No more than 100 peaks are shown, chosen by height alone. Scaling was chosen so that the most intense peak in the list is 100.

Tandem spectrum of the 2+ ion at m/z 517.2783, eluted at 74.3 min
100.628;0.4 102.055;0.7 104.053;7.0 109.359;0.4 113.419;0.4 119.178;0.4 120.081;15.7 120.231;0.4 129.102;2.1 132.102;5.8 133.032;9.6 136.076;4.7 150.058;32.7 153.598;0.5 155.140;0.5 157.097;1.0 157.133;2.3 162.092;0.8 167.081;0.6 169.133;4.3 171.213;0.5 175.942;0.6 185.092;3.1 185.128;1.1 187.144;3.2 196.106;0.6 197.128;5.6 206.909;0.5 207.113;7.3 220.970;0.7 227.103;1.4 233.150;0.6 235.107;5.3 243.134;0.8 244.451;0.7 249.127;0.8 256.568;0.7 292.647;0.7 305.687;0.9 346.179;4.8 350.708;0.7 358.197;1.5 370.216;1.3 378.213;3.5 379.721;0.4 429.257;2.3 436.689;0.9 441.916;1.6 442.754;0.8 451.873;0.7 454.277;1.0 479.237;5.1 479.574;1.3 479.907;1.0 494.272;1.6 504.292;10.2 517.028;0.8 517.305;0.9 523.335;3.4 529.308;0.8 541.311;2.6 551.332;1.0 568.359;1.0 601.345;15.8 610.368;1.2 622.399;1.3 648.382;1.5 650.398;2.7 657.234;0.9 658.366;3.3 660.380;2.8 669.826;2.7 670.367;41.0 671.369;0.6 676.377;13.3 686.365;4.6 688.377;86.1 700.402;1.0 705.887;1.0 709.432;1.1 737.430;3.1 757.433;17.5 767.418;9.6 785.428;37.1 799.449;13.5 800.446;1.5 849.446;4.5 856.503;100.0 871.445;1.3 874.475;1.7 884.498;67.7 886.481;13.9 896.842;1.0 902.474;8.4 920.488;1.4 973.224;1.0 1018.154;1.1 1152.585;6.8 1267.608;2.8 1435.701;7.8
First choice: FSIRPSPVM
Match probability: 99%
Formula: C47H76N12O12S | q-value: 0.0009 | Measured neutral mass: 1032.542 Da | Residues the ladder does not order: none
Fragment annotation: [(104.053, "immonium M"), (120.081, "immonium F"), (150.058, "y1"), (157.097, "int PS-CO"), (167.081, "int PS-H2O"), (169.133, "int PV-CO"), (185.092, "int PS"), (197.128, "int PV"), (207.113, "a2"), (235.107, "b2"), (249.127, "y2"), (346.179, "y3"), (442.754, "b8++"), (454.277, "int SIRP"), (504.292, "b4"), (601.345, "b5"), (660.380, "a6"), (670.367, "b6-H2O"), (671.369, "b6-H2O iso1"), (686.365, "y6"), (688.377, "b6"), (757.433, "a7"), (767.418, "b7-H2O"), (785.428, "b7"), (799.449, "y7"), (800.446, "y7 iso1"), (856.503, "a8"), (884.498, "b8"), (886.481, "y8")]

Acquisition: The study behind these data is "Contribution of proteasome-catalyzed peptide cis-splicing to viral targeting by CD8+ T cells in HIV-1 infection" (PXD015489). Derived from Homo sapiens. The sample: strain: CD4.221 HLA-C*03:03 transfectant; material: B cell line cells; treatment: HIV-1 NL4-3 infection; extract: HLA class I-bound peptides (W6/32 immunoprecipitation). Enzyme: none (no digestion step). Spectrometer: Orbitrap Fusion Lumos.